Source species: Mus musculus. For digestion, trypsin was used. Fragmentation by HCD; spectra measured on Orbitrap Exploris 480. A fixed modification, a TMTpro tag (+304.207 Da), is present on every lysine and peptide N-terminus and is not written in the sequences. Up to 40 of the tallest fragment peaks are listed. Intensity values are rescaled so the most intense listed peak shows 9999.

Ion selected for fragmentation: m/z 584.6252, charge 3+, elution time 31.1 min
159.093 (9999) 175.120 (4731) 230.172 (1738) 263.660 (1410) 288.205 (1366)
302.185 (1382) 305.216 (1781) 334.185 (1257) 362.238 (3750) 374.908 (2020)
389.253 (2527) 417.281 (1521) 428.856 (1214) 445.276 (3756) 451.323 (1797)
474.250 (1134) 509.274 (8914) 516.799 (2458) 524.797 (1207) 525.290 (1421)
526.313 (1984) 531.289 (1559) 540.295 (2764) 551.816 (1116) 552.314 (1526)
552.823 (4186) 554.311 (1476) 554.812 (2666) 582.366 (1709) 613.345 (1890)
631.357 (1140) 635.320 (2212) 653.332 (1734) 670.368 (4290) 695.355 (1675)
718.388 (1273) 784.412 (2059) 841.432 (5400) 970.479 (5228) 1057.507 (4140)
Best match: GM[Oxidation]WSEGNGSHTIR
P(correct): 0.99
Formula: C67[13C]7H115N21[15N]2O24S; Error: +8.9 ppm; Intensity explained: 64%; Bond coverage: 12 of 12; Organism: Mus musculus; Precursor neutral mass: 1750.854 Da; Order not fixed by the main ion series: none
Annotation:
ion	m/z
y1	175.12
y2	288.21
y3	389.25
y4	526.31
y4^2	263.66
y5	613.35
y6	670.37
y7	784.41
y8	841.43
y9	970.48
y10	1057.51
b1	362.24
b2	509.27
b3	695.36
b2-CH4SO	445.28
b3-CH4SO	631.36
b4-CH4SO	718.39
immonium W	159.09
cleaved tag	305.22